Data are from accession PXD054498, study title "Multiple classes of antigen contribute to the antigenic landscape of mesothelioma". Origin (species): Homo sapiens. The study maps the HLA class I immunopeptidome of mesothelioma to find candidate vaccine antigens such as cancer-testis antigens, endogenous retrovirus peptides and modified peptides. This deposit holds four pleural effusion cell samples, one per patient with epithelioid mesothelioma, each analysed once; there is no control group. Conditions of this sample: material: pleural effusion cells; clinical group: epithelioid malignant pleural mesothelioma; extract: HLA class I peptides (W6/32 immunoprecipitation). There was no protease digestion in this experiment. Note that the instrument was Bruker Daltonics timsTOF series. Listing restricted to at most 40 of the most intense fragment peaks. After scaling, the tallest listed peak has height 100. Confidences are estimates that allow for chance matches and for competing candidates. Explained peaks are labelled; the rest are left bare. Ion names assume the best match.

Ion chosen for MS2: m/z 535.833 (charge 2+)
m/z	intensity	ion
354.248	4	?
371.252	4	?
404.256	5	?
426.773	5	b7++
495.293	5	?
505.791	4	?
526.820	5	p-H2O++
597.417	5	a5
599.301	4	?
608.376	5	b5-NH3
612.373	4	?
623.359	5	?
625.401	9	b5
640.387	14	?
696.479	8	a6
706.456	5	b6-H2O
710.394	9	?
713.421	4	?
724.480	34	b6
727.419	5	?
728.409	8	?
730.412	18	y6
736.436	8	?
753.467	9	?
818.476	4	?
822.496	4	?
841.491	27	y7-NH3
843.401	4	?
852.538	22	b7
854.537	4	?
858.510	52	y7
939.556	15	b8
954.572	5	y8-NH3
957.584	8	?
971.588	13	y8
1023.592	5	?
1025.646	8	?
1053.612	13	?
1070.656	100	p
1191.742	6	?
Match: VLKRQVQSL [firm]
PTMs: none; Chemical formula: C47H87N15O13; Calculated mass: 1069.6608 Da; Intensity explained: 69%; Bond coverage: 7 of 8; Protein's organism: Homo sapiens; Order not shown by the fragments: R4-Q5